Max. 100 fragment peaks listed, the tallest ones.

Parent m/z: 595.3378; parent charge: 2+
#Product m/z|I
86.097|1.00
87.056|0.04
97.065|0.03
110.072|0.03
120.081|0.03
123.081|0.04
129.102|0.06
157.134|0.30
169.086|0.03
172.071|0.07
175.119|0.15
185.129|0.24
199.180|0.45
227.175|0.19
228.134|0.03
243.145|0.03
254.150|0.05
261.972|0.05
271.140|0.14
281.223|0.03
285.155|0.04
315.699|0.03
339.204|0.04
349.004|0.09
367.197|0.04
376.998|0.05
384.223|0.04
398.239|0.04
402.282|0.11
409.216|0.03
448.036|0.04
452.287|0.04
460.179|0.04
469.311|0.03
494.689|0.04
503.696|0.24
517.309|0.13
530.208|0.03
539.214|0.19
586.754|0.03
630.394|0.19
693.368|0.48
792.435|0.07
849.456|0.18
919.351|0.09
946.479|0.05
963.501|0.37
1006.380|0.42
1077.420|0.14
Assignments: 86.097 [immonium L/I], 87.056 [immonium N], 172.071 [internal-NG], 175.119 [y(1)], 199.180 [a(2)], 227.175 [b(2)], 228.134 [internal-LN], 271.140 [internal-NGV], 285.155 [internal-LNG], 384.223 [internal-LNGV], 398.239 [b(4)], 409.216 [y(3)], 693.368 [y(6)], 792.435 [y(7)], 849.456 [y(8)], 946.479 [y(9)-NH3], 963.501 [y(9)]
Best hit: LLNGVVGQYAR, very strong
Calculated monoisotopic mass: 1188.6615 Da | Share of listed intensity explained: 54% | Bond coverage: 6 of 10 | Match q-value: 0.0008

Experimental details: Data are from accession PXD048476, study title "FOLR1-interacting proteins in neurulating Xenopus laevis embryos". The sample material stems from Xenopus laevis. Proteolysis: trypsin. Measurements were performed with Q Exactive as the instrument.